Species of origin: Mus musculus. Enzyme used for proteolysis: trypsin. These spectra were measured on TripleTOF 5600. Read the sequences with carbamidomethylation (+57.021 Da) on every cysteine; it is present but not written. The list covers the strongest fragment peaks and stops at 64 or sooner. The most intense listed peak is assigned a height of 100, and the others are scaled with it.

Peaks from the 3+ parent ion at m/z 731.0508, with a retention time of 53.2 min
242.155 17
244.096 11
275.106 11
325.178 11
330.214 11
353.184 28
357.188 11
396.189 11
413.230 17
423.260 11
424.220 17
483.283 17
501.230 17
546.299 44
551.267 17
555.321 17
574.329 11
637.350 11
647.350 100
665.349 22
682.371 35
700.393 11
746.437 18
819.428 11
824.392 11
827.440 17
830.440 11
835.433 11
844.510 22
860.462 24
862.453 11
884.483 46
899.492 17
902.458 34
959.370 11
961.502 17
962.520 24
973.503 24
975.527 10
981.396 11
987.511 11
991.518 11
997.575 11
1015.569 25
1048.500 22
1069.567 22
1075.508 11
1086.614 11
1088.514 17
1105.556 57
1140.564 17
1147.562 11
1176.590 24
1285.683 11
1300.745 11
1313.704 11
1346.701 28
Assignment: QAGIAQLYGIAGSTNVTGDQVK (0.90)
Formula: C94H155N27O33; Calculated monoisotopic mass: 2190.1281 Da; Matched intensity: 50%; Cleavages seen: 8 of 21; Species: Mus musculus; Observed mass: 2190.131 Da; Residues the ladder does not order: Q1-Y8, G12-S13, N15-V16, G18-K22
Ion assignments:
| m/z | ion |
|---|---|
| 353.184 | b4-NH3 |
| 424.220 | b5-NH3 |
| 546.299 | y5 |
| 647.350 | y6 |
| 665.349 | b7-NH3 |
| 827.440 | b8-H2O |
| 860.462 | y8 |
| 884.483 | b9-H2O |
| 902.458 | b9 |
| 961.502 | y9 |
| 987.511 | y20-H2O 2+ |
| 1015.569 | b10 |
| 1069.567 | b11-NH3 |
| 1086.614 | b11 |
| 1088.514 | y11-NH3 |
| 1105.556 | y11 |
| 1176.590 | y12 |
| 1313.704 | b14-H2O |
| 1346.701 | y14 |